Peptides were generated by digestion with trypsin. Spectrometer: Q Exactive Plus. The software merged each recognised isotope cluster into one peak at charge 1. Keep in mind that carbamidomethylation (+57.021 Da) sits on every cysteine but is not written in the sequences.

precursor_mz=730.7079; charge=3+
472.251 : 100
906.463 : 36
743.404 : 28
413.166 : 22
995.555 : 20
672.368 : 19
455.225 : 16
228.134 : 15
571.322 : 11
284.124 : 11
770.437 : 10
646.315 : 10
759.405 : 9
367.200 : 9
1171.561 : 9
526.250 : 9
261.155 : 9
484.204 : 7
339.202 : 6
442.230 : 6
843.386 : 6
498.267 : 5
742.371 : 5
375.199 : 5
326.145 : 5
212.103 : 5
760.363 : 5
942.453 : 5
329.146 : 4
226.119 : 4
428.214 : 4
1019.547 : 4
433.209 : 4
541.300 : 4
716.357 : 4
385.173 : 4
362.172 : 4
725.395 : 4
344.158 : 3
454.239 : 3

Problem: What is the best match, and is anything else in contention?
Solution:
#1 INVDVFAPGEEIYATVPNNK, 99%

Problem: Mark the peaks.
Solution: 212.103 int(PN) | 226.119 int(APG) | 228.134 b2 | 261.155 y2 | 284.124 int(PGE) | 326.145 int(PNN) | 329.146 int(NVD) | 362.172 int(DVF) | 375.199 y3 | 413.166 int(PGEE) | 428.214 int(NVDV) | 433.209 int(DVFA) | 442.230 b4 | 454.239 y4-H2O | 455.225 y4-NH3 | 472.251 y4 | 526.250 int(PGEEI) | 541.300 b5 | 571.322 y5 | 672.368 y6 | 716.357 y13^2 | 725.395 y7-H2O | 742.371 b7-NH3 | 743.404 y7 | 759.405 b7 | 906.463 y8 | 1019.547 y9 | 1171.561 b11

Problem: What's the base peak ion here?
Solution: Identity of m/z 472.251: y4 - the last 4 residues (PNNK), charge 1+.

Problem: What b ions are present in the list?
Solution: b2, b4, b5, b7 and b11.

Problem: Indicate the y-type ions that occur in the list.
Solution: y2, y3, y4, y5, y6, y7, y8, y9 and y13.

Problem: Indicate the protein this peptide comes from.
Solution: Subtilase family protein (SAMN05444388_101751, A0A1M5H8U8), residues 435 to 454; number of other genes with the same peptide: 1.